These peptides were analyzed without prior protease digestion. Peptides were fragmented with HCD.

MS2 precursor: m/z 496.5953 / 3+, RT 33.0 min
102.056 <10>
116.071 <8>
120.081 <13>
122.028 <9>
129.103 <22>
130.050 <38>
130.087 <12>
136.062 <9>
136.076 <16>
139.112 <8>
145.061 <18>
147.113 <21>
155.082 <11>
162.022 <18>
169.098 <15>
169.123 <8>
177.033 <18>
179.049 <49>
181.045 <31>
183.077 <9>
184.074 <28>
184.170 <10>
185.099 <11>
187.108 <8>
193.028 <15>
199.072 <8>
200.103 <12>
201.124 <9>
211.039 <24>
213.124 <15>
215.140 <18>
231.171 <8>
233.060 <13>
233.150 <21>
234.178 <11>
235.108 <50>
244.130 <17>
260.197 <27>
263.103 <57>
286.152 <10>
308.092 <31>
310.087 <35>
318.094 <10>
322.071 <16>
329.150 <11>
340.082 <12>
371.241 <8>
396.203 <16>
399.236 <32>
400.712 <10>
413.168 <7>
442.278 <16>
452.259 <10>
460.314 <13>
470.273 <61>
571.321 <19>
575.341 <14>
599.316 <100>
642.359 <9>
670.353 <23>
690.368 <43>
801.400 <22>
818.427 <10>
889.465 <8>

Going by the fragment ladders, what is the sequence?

Precursor: m/z 496.5953; charge: 3+; neutral mass: 1486.764 Da.

y series, C-terminal residue first, counted from water plus a proton (19.018):
y1 147.113: +128.095 = K
y2 260.197: +113.084 = L/I
y4 460.314: +200.117 = a gap (could be L/I + S, or T + V, in either order)
y5 575.341: +115.027 = D
y6 690.368: +115.027 = D
y7 818.427: +128.059 = Q
y8 889.465: +71.038 = A
From the last y ion to the whole peptide (MH+): 598.31 = a gap (residues unknown)

b series | from N-terminus | start H+ (1.007):
b2 286.152: +285.145 = a gap (could be E + R, or V + W, in either order)
b3 399.236: +113.084 = L/I
b4 470.273: +71.037 = A
b5 599.316: +129.043 = E
b6 670.353: +71.037 = A

So far the sequence reads [285.145]LAEAQDD[200.117]LK, with masses in place of the unread parts. Any L could be I.

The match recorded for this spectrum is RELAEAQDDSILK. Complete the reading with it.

RE weighs 285.144, for the gap of 285.145.
SI weighs 200.116, for the gap of 200.117.
Peptide mass: 1486.763 Da (calculated).

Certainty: 0.99
Assigned peaks: 102.056: immonium E | 129.103: y1-H2O | 130.087: y1-NH3 | 147.113: y1 | 260.197: y2 | 286.152: b2 | 318.094: int. DDS | 371.241: a3 | 399.236: b3 | 400.712: y7-H2O++ | 442.278: a4 | 452.259: b4-H2O | 460.314: y4 | 470.273: b4 | 571.321: a5 | 575.341: y5 | 599.316: b5 | 642.359: a6 | 670.353: b6 | 690.368: y6 | 801.400: y7-NH3 | 818.427: y7 | 889.465: y8